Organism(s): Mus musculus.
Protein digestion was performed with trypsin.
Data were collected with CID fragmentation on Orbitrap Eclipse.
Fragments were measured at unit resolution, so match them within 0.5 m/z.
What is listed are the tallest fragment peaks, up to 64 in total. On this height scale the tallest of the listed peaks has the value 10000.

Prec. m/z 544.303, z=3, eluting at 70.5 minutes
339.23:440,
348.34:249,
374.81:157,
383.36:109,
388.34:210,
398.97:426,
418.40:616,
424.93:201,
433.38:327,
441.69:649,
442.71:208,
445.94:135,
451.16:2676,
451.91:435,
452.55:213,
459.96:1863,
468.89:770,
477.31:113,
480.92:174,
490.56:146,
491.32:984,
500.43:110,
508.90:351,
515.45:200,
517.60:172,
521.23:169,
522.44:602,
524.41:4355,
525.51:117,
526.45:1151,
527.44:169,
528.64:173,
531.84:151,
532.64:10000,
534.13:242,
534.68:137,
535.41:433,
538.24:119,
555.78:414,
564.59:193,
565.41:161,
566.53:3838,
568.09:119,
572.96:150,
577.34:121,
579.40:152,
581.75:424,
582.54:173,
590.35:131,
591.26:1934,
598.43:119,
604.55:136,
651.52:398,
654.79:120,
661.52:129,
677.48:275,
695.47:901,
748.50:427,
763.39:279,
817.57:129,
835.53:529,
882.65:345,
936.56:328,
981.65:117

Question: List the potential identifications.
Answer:
- (tmtpro)-IWGSSTEDK(tmtpro)	99%

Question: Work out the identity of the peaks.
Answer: y(3)^2+ = 348.34 | y(4)^2+ = 398.97 | b(1) = 418.40 | b(6)-H2O^2+ = 459.96 | b(6)^2+ = 468.89 | b(7)-H2O^2+ = 524.41 | y(2) = 566.53 | b(8)^2+ = 591.26 | y(3)-H2O = 677.48 | y(3) = 695.47 | b(4) = 748.50 | b(5) = 835.53 | b(6) = 936.56

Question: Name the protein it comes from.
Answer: mRNA (2'-O-methyladenosine-N(6)-)-methyltransferase (Pcif1, P59114), residues 155 to 163.

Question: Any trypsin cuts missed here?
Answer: Missed sites: 0.

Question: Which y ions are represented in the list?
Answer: y2, y3 and y4.

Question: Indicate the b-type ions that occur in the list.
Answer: b1, b4, b5, b6 and b8.